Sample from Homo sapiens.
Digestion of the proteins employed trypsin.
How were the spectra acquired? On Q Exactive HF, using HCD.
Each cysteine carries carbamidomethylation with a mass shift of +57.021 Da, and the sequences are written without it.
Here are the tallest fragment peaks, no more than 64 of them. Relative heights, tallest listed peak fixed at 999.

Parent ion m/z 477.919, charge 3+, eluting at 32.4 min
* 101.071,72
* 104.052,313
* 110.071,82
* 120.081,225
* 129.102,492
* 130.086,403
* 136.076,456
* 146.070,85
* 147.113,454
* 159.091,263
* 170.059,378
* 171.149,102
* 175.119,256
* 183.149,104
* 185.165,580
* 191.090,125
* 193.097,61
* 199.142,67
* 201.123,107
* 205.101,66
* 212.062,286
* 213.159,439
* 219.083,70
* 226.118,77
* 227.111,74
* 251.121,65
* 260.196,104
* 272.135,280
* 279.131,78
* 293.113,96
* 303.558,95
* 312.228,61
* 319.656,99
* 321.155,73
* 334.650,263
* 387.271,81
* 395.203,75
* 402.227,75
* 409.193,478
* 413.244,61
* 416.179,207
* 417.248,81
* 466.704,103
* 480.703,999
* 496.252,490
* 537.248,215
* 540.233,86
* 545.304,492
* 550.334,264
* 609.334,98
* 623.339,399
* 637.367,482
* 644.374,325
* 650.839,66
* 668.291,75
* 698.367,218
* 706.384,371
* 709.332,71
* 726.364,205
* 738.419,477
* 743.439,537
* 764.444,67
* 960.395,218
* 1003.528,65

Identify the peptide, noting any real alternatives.
* RN[Deamidated]HMQYEIVIK (confidence 99%)

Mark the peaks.
147.113 → y1
260.196 → y2
764.444 → y6
272.135 → b2
409.193 → b3
205.101 → b3 2+
540.233 → b4
668.291 → b5
334.650 → b5 2+
416.179 → b6 2+
960.395 → b7
480.703 → b7 2+
537.248 → b8 2+
129.102 → y1-H2O
130.086 → y1-NH3
101.071 → Imm-Q
104.052 → Imm-M
110.071 → Imm-H
136.076 → Imm-Y

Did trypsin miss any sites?
Yes, 1; the enzyme did not cut after R1.

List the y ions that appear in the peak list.
y1, y2 and y6.

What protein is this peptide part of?
Inter-alpha-trypsin inhibitor heavy chain H1 (ITIH1, P19827), residues 170 to 180.